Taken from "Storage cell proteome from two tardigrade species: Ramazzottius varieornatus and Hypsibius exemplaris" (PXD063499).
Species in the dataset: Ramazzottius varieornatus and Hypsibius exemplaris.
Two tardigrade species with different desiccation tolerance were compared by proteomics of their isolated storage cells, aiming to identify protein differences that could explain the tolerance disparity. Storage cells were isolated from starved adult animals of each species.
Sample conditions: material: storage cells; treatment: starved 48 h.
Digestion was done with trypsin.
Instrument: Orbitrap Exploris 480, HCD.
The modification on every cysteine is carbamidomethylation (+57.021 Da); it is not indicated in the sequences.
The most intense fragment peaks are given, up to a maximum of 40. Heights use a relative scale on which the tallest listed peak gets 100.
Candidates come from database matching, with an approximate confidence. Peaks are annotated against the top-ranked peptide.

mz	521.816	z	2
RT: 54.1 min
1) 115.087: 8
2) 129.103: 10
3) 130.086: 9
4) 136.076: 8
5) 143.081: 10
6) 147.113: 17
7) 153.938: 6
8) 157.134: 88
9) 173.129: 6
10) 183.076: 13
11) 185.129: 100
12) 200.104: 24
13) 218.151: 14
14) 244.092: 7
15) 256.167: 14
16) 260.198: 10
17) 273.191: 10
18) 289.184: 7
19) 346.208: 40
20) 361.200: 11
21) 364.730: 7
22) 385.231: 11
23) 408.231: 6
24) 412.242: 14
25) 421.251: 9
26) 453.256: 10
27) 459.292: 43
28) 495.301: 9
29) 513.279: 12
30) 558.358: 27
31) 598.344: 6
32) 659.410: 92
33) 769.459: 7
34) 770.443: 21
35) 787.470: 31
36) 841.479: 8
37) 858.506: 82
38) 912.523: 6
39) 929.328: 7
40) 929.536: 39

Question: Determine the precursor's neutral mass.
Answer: 1041.617 Da, obtained as 2 × (m/z − 1.00728).

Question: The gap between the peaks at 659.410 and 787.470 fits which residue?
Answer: They sit 128.060 apart, and that matches glutamine (Q) (residue mass 128.059).

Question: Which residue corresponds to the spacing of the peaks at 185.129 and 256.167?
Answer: A residue mass of 71.037, that of alanine (A), matches the observed gap of 71.038.

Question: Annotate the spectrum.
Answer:
147.113,y1+
218.151,y2+
289.184,y3+
346.208,y4+
459.292,y5+
558.358,y6+
659.410,y7+
787.470,y8+
858.506,y9+
929.536,y10+
185.129,b2+
256.167,b3+
129.103,y1-H2O+
130.086,y1-NH3+
769.459,y8-H2O+
770.443,y8-NH3+
385.231,y8-H2O++
841.479,y9-NH3+
912.523,y10-NH3+
157.134,a2+
115.087,int. AA-CO
143.081,int. AA
200.104,int. AQ

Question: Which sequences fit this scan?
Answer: LAAQTVLGAAK, probability 0.99

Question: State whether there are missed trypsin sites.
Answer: Missed sites: 0.

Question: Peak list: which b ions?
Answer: b2 and b3.

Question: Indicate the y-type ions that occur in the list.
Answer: y1, y2, y3, y4, y5, y6, y7, y8, y9 and y10.